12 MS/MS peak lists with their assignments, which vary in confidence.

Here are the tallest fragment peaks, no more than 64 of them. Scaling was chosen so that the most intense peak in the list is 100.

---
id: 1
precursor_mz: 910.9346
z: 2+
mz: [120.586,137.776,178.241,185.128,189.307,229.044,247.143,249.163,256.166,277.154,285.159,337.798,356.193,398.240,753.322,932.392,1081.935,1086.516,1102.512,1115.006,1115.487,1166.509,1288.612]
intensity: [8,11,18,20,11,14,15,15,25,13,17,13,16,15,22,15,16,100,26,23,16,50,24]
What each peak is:
1166.509 → y10
1102.512 → y10-CH4SO
256.166 → b3
753.322 → y6
185.128 → b2
398.240 → b5
Suggested sequence: LAAAAAWGLNEWDSM(+15.99)AK 90%
Mods: oxidation on M15 | Protein match: Serine/threonine-protein kinase TOR (LOC113507625, A0A7E5X1F0) | Residues the ladder does not order: L1-A2, A6-W7, G8-E11, W12-K17

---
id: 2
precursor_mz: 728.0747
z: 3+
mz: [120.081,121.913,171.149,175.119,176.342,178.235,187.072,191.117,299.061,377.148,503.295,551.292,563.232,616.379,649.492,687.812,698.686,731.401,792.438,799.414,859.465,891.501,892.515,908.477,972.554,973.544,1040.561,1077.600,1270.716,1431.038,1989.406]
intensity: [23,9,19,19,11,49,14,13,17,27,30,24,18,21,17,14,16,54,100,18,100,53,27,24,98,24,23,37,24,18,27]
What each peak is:
859.465 → y7
972.554 → y8
731.401 → y6
503.295 → y4
1270.716 → y12
1040.561 → b10
616.379 → y5
171.149 → a2
175.119 → y1
799.414 → b7
Suggested sequence: VVLETEQIGAAVLQDLSLQR 90%
Mods: none | Protein match: Vesicle transport through interaction with t-SNAREs homolog 1A (LOC113503677, A0A7E5WN21) | Residues the ladder does not order: V1-Q7, G9-A10, A11-V12, S17-Q19

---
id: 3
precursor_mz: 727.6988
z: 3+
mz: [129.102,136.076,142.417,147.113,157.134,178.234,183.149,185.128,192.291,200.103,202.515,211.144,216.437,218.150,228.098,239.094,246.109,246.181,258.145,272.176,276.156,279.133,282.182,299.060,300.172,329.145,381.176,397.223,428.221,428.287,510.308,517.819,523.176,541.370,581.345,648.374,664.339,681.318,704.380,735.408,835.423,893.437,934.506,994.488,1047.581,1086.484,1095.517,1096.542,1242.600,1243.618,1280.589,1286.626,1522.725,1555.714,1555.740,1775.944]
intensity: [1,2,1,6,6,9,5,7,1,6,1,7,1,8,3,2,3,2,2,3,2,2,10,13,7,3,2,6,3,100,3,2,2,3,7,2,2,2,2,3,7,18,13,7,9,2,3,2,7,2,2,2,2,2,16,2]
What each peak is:
893.437 → y7
1555.740 → y14
994.488 → y8
185.128 → b2
1242.600 → y10
157.134 → a2
147.113 → y1
329.145 → int. AQE
276.156 → y2
258.145 → y2-H2O
136.076 → immonium Y
129.102 → y1-H2O
Suggested sequence: LAAQEIGGAQFTTPNKYDEK 90%
Mods: none | Protein match: Meiosis-specific coiled-coil domain-containing protein MEIOC-like isoform X1 (LOC113499161, A0A7E5W4Z3) | Residues the ladder does not order: L1-A2, A3-I6, G7-Q10, F11-T12, P14-D18

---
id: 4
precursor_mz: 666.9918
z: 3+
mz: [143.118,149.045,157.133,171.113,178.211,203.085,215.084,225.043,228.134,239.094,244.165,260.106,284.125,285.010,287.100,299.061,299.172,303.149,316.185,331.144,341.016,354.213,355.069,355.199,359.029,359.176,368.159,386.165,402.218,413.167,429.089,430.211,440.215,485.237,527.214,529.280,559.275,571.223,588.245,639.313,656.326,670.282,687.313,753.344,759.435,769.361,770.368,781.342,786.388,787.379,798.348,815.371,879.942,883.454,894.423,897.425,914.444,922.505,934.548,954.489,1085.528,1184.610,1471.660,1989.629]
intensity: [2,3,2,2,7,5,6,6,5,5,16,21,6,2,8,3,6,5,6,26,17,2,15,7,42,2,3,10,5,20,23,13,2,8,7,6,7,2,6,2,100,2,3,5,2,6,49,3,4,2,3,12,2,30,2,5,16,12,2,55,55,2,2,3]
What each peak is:
656.326 → y6
954.489 → y9
1085.528 → y10
770.368 → y7
883.454 → y8
331.144 → b4
260.106 → b3
413.167 → int. PGEE
914.444 → b10
244.165 → y2
430.211 → b5
815.371 → b9
386.165 → int. VDGN
287.100 → int. DGN
355.199 → y3-H2O
559.275 → y5
299.172 → int. AIN
529.280 → b6
284.125 → int. PGE
303.149 → a4
753.344 → y7-NH3
402.218 → a5
203.085 → int. AM
228.134 → int. IN
798.348 → b9-NH3
171.113 → int. AV
143.118 → int. AV-CO
787.379 → a9
Suggested sequence: GAMAVVDGNVMAINPGEEPK 99%
Mods: none | Residues the ladder does not order: G1-M3, D7-N9, G16-E18, P19-K20

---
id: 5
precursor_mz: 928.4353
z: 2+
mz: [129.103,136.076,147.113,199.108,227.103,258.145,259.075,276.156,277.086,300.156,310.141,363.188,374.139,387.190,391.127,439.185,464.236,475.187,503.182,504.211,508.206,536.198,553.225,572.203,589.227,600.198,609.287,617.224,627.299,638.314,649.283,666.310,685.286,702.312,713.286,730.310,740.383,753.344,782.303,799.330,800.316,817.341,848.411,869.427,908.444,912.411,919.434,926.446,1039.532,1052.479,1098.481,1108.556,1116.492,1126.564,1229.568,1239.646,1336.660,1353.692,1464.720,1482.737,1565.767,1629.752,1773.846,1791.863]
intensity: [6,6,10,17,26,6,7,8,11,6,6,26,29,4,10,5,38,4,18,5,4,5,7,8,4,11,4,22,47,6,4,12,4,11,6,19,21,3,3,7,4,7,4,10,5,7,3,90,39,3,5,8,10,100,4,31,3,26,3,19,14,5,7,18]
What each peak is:
1126.564 → y10
926.446 → y8
627.299 → y5
1039.532 → y9
464.236 → y4
1239.646 → y11
374.139 → b3
363.188 → y3
1353.692 → y12
227.103 → b2
617.224 → b5
740.383 → y6
1482.737 → y13
730.310 → b6
503.182 → b4
199.108 → a2
1565.767 → y14-CH4SO
666.310 → b6-CH4SO
277.086 → int. EM(+15.99)
600.198 → b5-NH3
702.312 → a6
391.127 → int. M(+15.99)EN
1116.492 → b10
869.427 → y7
147.113 → y1
1108.556 → y10-H2O
276.156 → y2
553.225 → b5-CH4SO
817.341 → b7
912.411 → b8-H2O
259.075 → int. EM(+15.99)-H2O
799.330 → b7-H2O
258.145 → y2-H2O
310.141 → b3-CH4SO
300.156 → int. IGE
713.286 → b6-NH3
136.076 → immonium Y
129.103 → y1-H2O
504.211 → int. M(+15.99)ENL
908.444 → y8-H2O
439.185 → b4-CH4SO
1098.481 → b10-H2O
1229.568 → b11
589.227 → a5
609.287 → y5-H2O
475.187 → a4
800.316 → b7-NH3
387.190 → int. SIGE
1464.720 → y13-H2O
1336.660 → y12-NH3
753.344 → b7-CH4SO
919.434 → prec-H2O++
Suggested sequence: PEM(+15.99)ENLSIGEIYTSEK 99%
Mods: oxidation on M3 | Protein match: Asparagine--tRNA ligase, cytoplasmic (LOC113503013, A0A7E5WIQ6) | Residues the ladder does not order: P1-E2

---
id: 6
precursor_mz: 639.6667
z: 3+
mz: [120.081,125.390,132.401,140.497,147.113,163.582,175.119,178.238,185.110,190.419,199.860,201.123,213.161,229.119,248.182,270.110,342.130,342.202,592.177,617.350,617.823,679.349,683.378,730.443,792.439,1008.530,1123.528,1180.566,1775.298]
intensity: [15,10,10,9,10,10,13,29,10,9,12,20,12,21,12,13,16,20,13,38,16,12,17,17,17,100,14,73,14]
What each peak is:
1008.530 → y8
617.350 → y5
229.119 → b2
201.123 → a2
342.202 → b3
683.378 → b6
730.443 → y6
617.823 → y10++
342.130 → int. PED
213.161 → int. LV
147.113 → y1
Suggested sequence: VELVQNPEDYIEEVIK 90%
Mods: none | Residues the ladder does not order: V1-E2, V4-N6, P7-E8, D9-Y10, E12-I15

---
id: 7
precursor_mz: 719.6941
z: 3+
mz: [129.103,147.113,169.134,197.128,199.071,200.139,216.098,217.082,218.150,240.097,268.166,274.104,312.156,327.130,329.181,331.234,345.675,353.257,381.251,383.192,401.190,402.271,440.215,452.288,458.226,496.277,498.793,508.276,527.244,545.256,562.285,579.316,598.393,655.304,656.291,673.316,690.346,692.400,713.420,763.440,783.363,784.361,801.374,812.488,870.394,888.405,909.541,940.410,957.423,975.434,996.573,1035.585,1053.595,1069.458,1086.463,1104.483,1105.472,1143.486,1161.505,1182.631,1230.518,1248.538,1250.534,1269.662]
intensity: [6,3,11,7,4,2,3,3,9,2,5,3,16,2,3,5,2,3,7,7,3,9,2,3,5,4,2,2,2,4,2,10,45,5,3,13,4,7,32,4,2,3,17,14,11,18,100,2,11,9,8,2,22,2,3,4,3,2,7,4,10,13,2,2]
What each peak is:
909.541 → y9
598.393 → y6
713.420 → y7
1053.595 → y11
888.405 → b8
801.374 → b7
312.156 → b3-NH3
812.488 → y8
1248.538 → b12
673.316 → b6
957.423 → b9-H2O
870.394 → b8-H2O
169.134 → int. PV-CO
1230.518 → b12-H2O
579.316 → int. PVDPVA
975.434 → b9
218.150 → y2
402.271 → y4
996.573 → y10
1161.505 → b11
381.251 → int. PVAI
383.192 → int. DPVA
197.128 → int. PV
129.103 → y1-H2O
268.166 → int. PVA
458.226 → b4
331.234 → y3
655.304 → b6-H2O
1182.631 → y12
1104.483 → b10
545.256 → b5
199.071 → int. ES-H2O
217.082 → int. ES
1086.463 → b10-H2O
216.098 → int. SQ
274.104 → int. SEG
452.288 → int. PVAIA
401.190 → b7++
147.113 → y1
329.181 → b3
656.291 → b6-NH3
527.244 → b5-H2O
1143.486 → b11-H2O
498.793 → y10++
440.215 → b4-H2O
200.139 → b2
1269.662 → y13
508.276 → int. PVDPV
1035.585 → y11-H2O
783.363 → b7-H2O
Suggested sequence: KAEESQQSSEGSPVDPVAIAK 99%
Mods: none | Protein match: Active breakpoint cluster region-related protein (LOC113499010, A0A7E5W3B9) | Residues the ladder does not order: K1-A2, P16-V17

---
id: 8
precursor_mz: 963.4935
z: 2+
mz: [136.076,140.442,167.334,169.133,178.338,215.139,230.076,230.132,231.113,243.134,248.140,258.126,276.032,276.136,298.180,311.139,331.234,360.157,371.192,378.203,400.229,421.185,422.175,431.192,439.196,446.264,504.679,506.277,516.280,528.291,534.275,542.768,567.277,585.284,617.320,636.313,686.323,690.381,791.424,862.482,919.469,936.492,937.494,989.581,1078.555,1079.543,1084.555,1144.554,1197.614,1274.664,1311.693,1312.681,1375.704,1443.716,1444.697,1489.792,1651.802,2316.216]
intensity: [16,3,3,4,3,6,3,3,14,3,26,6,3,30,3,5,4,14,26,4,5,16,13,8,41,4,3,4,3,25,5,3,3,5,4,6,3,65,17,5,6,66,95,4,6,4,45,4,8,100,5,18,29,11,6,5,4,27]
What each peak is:
936.492 → y8
371.192 → b3
528.291 → y4
215.139 → a2
919.469 → y8-NH3
1311.693 → y11
400.229 → y3
243.134 → b2
Suggested sequence: IEQLMDLFPPVDQPQR 90%
Mods: none | Protein match: Serine/threonine-protein phosphatase 2A activator (LOC113492865, A0A7E5VDL1) | Residues the ladder does not order: I1-E2, L4-M5, D6-F8, P9-D12, P14-R16

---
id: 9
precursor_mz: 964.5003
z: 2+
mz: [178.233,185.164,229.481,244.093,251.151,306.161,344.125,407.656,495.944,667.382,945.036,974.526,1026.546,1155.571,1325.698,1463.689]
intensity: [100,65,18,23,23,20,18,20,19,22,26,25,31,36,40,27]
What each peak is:
185.164 → a2
1325.698 → y12
1155.571 → y10
1026.546 → y9
667.382 → y6
Suggested sequence: LVQDFGLEMEVAQHLAK 90%
Mods: none | Residues the ladder does not order: L1-F5, G6-L7, M9-V11, A12-K17

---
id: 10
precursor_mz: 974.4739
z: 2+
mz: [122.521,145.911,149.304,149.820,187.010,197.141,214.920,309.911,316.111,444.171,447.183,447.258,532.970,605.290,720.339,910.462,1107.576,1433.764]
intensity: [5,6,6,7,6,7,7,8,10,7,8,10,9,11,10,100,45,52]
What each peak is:
1433.764 → y12
1107.576 → y9
316.111 → b3
444.171 → b5
Suggested sequence: DEAGAAPTQPEQLHDQIK 60%

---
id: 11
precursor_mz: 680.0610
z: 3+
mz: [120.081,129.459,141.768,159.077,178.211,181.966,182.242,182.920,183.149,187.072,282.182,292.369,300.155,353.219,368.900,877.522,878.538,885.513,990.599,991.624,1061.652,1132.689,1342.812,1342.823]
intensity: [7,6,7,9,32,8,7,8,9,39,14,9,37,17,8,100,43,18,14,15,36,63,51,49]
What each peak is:
877.522 → y7
1132.689 → y10
1342.823 → y12
187.072 → b2
300.155 → b3
1061.652 → y9
353.219 → int. APLA
990.599 → y8
282.182 → int. APL
159.077 → a2
Suggested sequence: DALLDPAPLAALPLLHELR 90%
Mods: none | Protein match: Uncharacterized protein LOC113493908 (LOC113493908, A0A7E5VHR1) | Residues the ladder does not order: D1-A2, L4-A7, P8-L9, P13-R19

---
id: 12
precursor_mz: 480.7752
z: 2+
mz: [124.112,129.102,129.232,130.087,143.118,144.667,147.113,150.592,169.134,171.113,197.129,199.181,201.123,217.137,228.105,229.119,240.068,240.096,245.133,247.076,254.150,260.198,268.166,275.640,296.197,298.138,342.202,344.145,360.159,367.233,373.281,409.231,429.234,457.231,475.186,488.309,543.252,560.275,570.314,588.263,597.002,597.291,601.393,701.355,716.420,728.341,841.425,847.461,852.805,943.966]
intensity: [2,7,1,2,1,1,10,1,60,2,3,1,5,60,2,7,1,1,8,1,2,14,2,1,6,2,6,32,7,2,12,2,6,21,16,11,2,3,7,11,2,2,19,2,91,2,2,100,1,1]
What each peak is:
847.461 → y7
716.420 → y6
217.137 → a2
344.145 → int. DLD
457.231 → int. DLDL
601.393 → y5
475.186 → int. MDLD
260.198 → y2
373.281 → y3
488.309 → y4
147.113 → y1
245.133 → b2
129.102 → y1-H2O
360.159 → b3
229.119 → int. DL
342.202 → int. LDL
201.123 → int. DL-CO
130.087 → y1-NH3
701.355 → b6
247.076 → int. MD
Suggested sequence: IMDLDLLK 95%
Mods: none | Residues the ladder does not order: none

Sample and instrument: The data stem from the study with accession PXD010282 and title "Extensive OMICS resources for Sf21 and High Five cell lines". The study covers Spodoptera frugiperda and Trichoplusia ni. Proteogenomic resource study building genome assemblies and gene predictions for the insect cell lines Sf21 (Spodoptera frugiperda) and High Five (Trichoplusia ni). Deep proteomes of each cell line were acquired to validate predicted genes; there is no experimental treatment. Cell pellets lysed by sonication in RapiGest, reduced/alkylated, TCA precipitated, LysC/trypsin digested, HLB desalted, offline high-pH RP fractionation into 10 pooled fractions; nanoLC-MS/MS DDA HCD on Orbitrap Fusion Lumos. Digestion of the proteins employed trypsin. Fragments with a clear isotope pattern were recalculated as singly charged ions.